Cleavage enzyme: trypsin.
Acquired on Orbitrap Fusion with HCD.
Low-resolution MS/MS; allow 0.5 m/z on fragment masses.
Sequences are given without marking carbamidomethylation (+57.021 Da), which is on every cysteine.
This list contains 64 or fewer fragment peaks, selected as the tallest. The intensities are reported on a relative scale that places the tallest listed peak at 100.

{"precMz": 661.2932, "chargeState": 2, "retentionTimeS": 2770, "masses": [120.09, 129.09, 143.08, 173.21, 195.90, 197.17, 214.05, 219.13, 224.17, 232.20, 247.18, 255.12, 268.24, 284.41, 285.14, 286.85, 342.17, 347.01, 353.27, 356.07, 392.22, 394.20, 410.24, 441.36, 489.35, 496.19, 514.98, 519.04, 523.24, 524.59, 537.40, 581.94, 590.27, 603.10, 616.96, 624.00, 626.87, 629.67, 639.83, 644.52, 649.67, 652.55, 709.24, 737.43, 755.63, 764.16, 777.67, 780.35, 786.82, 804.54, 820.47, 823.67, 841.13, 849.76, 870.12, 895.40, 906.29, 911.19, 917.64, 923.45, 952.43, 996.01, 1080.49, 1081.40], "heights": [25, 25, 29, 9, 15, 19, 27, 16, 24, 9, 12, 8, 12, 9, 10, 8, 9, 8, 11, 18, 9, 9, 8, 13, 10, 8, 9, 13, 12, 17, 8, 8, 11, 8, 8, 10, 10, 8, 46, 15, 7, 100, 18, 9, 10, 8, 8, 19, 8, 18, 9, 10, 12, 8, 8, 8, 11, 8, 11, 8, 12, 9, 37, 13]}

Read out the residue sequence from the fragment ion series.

The precursor at m/z 661.2932 with charge 2+ has a neutral mass of 1320.572 Da.

y ladder, starting at 19.018 for water plus a proton, read from the C-terminus:
y2 232.20: +213.18 = tentatively G + R, or N + V, order unknown
y3 392.22: +160.02 = C(+57.02)
y4 523.24: +131.02 = M
y5 709.24: +186.00 = W
y6 780.35: +71.11 = A
y7 895.40: +115.05 = D
y8 952.43: +57.03 = G
y9 1080.49: +128.06 = K/Q
Gap between the last y ion and the whole peptide (MH+): 241.09 = tentatively K/Q + L/I, order unknown

Partial sequence: {241.09}(K/Q)GDAWMC{213.18}.

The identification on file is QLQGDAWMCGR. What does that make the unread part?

Gap 241.09 -> QL (241.143)
Gap 213.18 -> GR (213.123)
Total: 1320.570 Da calculated, 1320.572 Da from the precursor.

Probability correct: 99%
Peak assignments: 652.55 is p-H2O²⁺, 1080.49 is y9, 224.17 is b2-H2O, 780.35 is y6, 709.24 is y5, 1081.40 is y9 M+1, 523.24 is y4, 952.43 is y8, 353.27 is b3-NH3, 392.22 is y3, 232.20 is y2, 342.17 is a3, 895.40 is y7, 410.24 is b4-NH3